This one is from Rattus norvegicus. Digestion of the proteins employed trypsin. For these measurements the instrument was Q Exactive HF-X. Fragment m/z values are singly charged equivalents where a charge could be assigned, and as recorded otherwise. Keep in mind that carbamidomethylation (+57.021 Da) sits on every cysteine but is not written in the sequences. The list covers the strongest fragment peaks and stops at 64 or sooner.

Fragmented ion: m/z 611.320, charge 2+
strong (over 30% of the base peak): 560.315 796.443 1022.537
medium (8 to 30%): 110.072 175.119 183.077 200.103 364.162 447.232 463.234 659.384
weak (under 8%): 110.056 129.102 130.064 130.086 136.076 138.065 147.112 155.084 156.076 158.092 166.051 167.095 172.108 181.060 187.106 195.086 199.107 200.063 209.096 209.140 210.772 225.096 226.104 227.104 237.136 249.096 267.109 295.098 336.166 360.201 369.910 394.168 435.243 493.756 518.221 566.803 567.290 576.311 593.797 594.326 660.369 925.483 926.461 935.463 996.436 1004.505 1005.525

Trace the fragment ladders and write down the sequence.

At charge 2+, a precursor m/z of 611.320 gives a neutral mass of 1220.625 Da.

Series: y; read from: C-terminus; start: water plus a proton (19.018):
y1 175.119: +156.101 = R
y3 360.201: +185.082 = possibly A + N, or G + Q (order not shown)
y4 447.232: +87.031 = S
y5 560.315: +113.083 = L/I
y6 659.384: +99.069 = V
y7 796.443: +137.059 = H
y8 925.483: +129.040 = E
y9 1022.537: +97.054 = P
Step from the last y ion to MH+: 199.10 = possibly A + Q (order not shown)

So far the sequence reads <gap 199.10>PEHVLS<gap 185.082>R, with masses in place of the unread parts. I and L are not distinguished.

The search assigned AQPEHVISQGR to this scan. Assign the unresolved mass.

199.10: AQ, 199.096 by calculation
185.082: QG, 185.080 by calculation
Total: 1220.626 Da calculated, 1220.625 Da from the precursor.

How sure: 99%
Fragment annotation:
m/z 175.119: y1
m/z 360.201: y3
m/z 447.232: y4
m/z 560.315: y5
m/z 659.384: y6
m/z 796.443: y7
m/z 925.483: y8
m/z 1022.537: y9
m/z 200.103: b2
m/z 158.092: y1-NH3
m/z 566.803: y10-H2O^2
m/z 567.290: y10-NH3^2
m/z 183.077: b2-NH3
m/z 172.108: a2
m/z 199.107: int PE-CO
m/z 209.140: int HV-CO
m/z 227.104: int PE
m/z 237.136: int HV
m/z 249.096: int EH-H2O
m/z 267.109: int EH
m/z 364.162: int PEH
m/z 576.311: int PEHVI
m/z 110.072: immonium H